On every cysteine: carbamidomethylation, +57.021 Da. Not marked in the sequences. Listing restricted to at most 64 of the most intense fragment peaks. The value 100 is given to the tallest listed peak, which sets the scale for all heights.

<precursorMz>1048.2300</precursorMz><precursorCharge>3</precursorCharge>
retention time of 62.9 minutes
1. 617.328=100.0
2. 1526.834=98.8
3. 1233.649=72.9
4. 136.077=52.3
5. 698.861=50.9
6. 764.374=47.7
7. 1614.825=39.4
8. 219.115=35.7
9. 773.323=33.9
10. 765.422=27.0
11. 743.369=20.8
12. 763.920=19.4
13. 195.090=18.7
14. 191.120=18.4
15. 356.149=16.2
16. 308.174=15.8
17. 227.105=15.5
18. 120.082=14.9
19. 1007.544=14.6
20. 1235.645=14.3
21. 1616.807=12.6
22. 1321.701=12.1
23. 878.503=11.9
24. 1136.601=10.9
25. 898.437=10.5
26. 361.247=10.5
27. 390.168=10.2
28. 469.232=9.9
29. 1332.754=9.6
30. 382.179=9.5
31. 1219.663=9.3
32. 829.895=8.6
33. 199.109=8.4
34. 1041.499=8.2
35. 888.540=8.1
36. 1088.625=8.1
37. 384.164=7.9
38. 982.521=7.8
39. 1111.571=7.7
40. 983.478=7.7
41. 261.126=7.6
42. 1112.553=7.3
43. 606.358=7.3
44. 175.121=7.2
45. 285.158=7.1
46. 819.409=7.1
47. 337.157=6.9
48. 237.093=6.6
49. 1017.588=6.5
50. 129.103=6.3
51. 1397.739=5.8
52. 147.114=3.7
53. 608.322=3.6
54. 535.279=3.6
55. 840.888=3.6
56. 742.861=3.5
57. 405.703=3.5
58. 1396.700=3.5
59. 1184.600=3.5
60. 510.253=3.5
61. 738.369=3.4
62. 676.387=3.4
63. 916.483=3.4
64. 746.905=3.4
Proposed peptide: GKPKVLVSYKGENKAFYPEEISSMVLTK, highly likely
PTMs: none
Calculated mass: 3141.6784 Da
Matched intensity: 53%
Cleavages seen: 9 of 27
Source protein: Heat shock 70 kDa protein 1-like (HSPA1L, P34931)
Location: 101-128
Organism: Homo sapiens
Ions assigned: {"120.082": "immonium F", "129.103": "y1-H2O", "136.077": "immonium Y", "147.114": "y1", "191.120": "AF-CO internal", "199.109": "PE-CO internal", "219.115": "AF internal", "227.105": "PE internal", "261.126": "YP internal", "356.149": "PEE internal", "361.247": "y3", "382.179": "AFY internal", "390.168": "YPE internal", "469.232": "PEEI internal", "608.322": "y11-H2O++", "617.328": "y11++", "698.861": "y12++", "765.422": "y7", "878.503": "y8", "1007.544": "y9", "1136.601": "y10", "1233.649": "y11", "1396.700": "y12", "1614.825": "y14"}

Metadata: This sample is of Homo sapiens origin. Precursors were fragmented using HCD.